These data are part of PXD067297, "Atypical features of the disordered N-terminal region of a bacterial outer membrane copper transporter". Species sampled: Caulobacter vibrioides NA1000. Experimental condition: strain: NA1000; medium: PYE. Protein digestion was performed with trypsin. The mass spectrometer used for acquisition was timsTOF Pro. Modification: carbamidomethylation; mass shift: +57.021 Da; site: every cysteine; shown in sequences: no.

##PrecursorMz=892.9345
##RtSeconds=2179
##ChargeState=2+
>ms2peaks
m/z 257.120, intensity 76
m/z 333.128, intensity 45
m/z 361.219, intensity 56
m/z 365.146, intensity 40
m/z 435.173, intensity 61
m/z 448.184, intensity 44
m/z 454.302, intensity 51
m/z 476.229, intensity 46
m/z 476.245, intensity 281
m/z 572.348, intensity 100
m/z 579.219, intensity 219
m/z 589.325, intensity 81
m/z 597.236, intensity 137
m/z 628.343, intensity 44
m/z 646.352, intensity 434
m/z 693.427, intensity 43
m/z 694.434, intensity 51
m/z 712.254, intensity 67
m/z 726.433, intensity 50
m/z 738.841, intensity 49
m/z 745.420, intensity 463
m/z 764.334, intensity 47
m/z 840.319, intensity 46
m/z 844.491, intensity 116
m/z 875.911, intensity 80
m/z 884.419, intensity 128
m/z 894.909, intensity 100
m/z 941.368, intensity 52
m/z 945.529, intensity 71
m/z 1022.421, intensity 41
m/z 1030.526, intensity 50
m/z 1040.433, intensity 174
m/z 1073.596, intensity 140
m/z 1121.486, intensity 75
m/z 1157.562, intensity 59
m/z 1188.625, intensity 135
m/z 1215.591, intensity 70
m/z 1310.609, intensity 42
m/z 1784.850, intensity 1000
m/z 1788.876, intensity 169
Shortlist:
1) SGGMTYDQTVVGLDVSR [0.90]
Chemical formula: C74H121N21O28S
Precursor error: +7.5 ppm
Share of listed intensity explained: 76%
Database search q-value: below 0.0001
Organism: Caulobacter vibrioides
Precursor neutral mass: 1783.854 Da
Peaks accounted for:
mz,ion
361.22,y3
476.25,y4
589.33,y5
646.35,y6
745.42,y7
844.49,y8
945.53,y9
1073.60,y10
1188.63,y11
333.13,b4
597.24,b6
712.25,b7
840.32,b8
941.37,b9
1040.43,b10
628.34,y6-H2O
579.22,b6-H2O
1022.42,b10-H2O
1121.49,b11-H2O
884.42,prec-NH3^2
1784.85,prec